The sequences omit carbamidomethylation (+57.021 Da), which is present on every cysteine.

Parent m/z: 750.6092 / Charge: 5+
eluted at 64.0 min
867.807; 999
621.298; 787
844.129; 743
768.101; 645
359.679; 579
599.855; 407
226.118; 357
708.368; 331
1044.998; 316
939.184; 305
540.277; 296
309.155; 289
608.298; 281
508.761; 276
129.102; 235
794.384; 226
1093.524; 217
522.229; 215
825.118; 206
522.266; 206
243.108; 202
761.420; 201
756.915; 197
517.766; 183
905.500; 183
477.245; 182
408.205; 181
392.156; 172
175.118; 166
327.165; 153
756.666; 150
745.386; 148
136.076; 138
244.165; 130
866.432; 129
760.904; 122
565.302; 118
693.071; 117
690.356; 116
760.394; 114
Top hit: QNPSLPAPQTLAGGNPETAQPHAGTLPRPRPVPKPR picked at isotope +1 [0.85]; alternatively other [0.15]
Modifications: none
Molecular formula: C164H267N53O48
Calculated monoisotopic mass: 3747.0081 Da
Explained intensity: 44%
Bond coverage: 10 of 35
From protein: Rho GTPase-activating protein 17 (ARHGAP17, Q68EM7)
Protein positions: 769-804
Observed mass: 3748.010 Da (M+1 peak)
Residues the ladder does not order: Q1-N2, P3-L5, P6-A7, P8-Q9, G14-N15, P16-P35
Assigned peaks: 867.807: y25^3; 844.129: y24^3; 768.101: y21^3; 708.368: b7; 939.184: y27^3; 540.277: b5; 309.155: internal PQT-H2O; 825.118: y23^3; 522.266: b5-H2O; 243.108: b2; 905.500: y26^3; 175.118: y1; 327.165: internal PQT; 690.356: b7-H2O

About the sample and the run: Species sampled: Homo sapiens. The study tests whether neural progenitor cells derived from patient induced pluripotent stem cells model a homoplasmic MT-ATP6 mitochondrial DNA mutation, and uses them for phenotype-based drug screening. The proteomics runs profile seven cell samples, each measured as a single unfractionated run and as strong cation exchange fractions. The protease here was trypsin. How were the ions fragmented? By HCD.